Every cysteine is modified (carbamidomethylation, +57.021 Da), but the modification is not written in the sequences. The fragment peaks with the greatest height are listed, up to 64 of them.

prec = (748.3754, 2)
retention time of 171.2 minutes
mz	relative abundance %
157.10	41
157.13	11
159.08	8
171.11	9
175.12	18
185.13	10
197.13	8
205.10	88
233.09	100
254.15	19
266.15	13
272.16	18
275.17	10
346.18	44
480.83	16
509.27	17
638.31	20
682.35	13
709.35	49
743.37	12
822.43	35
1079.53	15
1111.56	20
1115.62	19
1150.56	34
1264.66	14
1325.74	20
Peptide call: TMLAEQLAESFGAK
Estimated confidence: 99%
PTMs: none
Formula: C65H106N16O22S
Theoretical neutral mass: 1494.7388 Da
Precursor mass error: -1.7 ppm
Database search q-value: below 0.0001
Source protein: AAA+ ATPase domain-containing protein (PA2707, Q9I0D5)
Location: 40-53
Measured neutral mass: 1494.736 Da
Order taken from the database: T1-M2, E5-Q6, S10-F11, G12-K14
Annotated peaks:
157.13  internal LA-CO
185.13  internal LA
205.10  a2
233.09  b2
275.17  y3
346.18  b3
509.27  y5
638.31  y6
709.35  y7
822.43  y8
1079.53  y10
1150.56  y11

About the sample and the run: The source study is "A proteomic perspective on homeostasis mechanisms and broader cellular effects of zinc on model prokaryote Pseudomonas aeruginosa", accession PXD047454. The sample was obtained from Pseudomonas aeruginosa PAO1. Experimental condition: material: cells; medium: M9 minimal medium; time: 16 h (mid-log phase). The proteins underwent trypsin digestion. Acquisition was done on Q Exactive.